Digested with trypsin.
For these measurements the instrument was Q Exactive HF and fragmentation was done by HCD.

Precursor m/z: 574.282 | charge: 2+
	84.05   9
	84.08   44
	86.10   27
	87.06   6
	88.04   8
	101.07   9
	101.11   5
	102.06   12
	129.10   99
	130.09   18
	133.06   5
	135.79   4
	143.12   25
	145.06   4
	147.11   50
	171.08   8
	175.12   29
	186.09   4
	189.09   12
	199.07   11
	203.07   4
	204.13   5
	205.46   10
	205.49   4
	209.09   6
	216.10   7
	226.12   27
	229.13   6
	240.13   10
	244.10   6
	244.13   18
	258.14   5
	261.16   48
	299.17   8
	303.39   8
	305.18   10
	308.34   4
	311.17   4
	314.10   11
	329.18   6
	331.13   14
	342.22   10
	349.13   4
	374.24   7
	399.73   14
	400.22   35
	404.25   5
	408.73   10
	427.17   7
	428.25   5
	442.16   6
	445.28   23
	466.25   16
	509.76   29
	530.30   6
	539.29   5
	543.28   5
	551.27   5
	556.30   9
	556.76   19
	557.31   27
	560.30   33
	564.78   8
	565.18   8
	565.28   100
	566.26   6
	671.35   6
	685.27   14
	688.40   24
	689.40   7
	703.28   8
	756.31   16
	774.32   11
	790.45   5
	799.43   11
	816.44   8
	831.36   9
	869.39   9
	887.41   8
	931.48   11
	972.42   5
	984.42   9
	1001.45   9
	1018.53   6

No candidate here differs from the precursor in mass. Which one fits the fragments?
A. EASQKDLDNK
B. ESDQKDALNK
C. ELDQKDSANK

ESDQKDALNK, labeled B. How many b and y ions match? 6 for A, 16 for B and 6 for C.

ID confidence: very high, 99%
Fragment annotation: 84.05 is immonium E-H2O; 84.08 is immonium K-NH3; 86.10 is immonium L/I; 87.06 is immonium N; 88.04 is immonium D; 101.07 is immonium Q; 101.11 is immonium K; 102.06 is a1; 129.10 is y1-H2O; 130.09 is y1-NH3; 147.11 is y1; 189.09 is a2; 199.07 is b2-H2O; 203.07 is internal-SD; 244.13 is y2-NH3; 261.16 is y2; 299.17 is internal-ALN; 314.10 is b3-H2O; 331.13 is internal-SDQ; 374.24 is y3; 399.73 is y7-H2O^2+; 400.22 is y7-NH3^2+; 408.73 is y7^2+; 428.25 is y4-NH3; 442.16 is b4-H2O; 445.28 is y4; 466.25 is y8^2+; 509.76 is y9^2+; 543.28 is y5-NH3; 560.30 is y5; 565.28 is parent-H2O^2+; 685.27 is b6-H2O; 688.40 is y6; 703.28 is b6; 756.31 is b7-H2O; 774.32 is b7; 799.43 is y7-NH3; 816.44 is y7; 869.39 is b8-H2O; 887.41 is b8; 931.48 is y8; 984.42 is b9-NH3; 1001.45 is b9; 1018.53 is y9